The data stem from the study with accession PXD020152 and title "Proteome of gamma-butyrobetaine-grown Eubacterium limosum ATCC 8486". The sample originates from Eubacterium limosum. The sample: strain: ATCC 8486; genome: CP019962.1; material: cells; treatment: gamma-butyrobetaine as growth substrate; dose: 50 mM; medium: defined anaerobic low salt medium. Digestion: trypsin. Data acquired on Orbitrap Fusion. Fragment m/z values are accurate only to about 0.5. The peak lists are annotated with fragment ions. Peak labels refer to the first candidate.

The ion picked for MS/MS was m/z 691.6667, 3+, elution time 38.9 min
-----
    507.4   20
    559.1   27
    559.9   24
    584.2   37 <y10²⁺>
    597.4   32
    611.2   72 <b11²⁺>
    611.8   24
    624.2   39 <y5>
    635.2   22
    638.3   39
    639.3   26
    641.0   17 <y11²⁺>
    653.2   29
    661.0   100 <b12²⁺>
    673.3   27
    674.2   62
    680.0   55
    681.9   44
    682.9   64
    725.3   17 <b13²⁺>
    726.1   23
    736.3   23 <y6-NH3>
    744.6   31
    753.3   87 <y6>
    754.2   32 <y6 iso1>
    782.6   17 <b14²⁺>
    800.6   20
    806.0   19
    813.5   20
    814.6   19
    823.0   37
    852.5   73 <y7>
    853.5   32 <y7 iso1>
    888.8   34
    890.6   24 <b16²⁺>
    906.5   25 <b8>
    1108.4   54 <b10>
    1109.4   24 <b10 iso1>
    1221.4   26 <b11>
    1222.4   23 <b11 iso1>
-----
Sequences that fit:
#1 FGMELTNISDIVENSEFK | 90%
Formula: C91H141N21O32S
Calculated monoisotopic mass: 2071.9772 Da
Error: +0.5 ppm
Matched intensity: 51%
Taxon: Eubacterium limosum
Stretches of unproven order: F1-N7, S9-D10, S15-E16, F17-K18